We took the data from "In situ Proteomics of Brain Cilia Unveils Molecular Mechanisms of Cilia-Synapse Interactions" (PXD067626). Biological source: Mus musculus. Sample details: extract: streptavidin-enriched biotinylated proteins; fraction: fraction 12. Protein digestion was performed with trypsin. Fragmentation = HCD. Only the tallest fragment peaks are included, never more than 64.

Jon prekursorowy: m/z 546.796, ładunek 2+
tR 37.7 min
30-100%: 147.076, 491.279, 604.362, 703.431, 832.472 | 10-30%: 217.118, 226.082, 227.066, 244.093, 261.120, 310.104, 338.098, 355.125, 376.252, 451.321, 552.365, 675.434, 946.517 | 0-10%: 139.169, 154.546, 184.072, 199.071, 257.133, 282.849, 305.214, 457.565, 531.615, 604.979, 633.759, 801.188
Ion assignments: y1 = 147.076, y2-17 = 244.093, y2 = 261.120, intact tag = 305.214, b1 = 376.252, b2 = 491.279, b3 = 604.362, a4 = 675.434, b4 = 703.431, b5 = 832.472, b6 = 946.517
Sequences that fit: {"[TMTpro]-ADIVENQ": "very strong"}
Modified residues: a TMTpro tag on the N-terminus | Formula: C40[13C]7H78N10[15N]2O17 | Calculated monoisotopic mass: 1091.5783 Da | Bonds covered: 6 of 6 | From protein: Glutathione S-transferase Mu 1 (Gstm1, P10649) | Protein's organism: Mus musculus | Observed mass: 1091.577 Da | Termini: one end was not made by the enzyme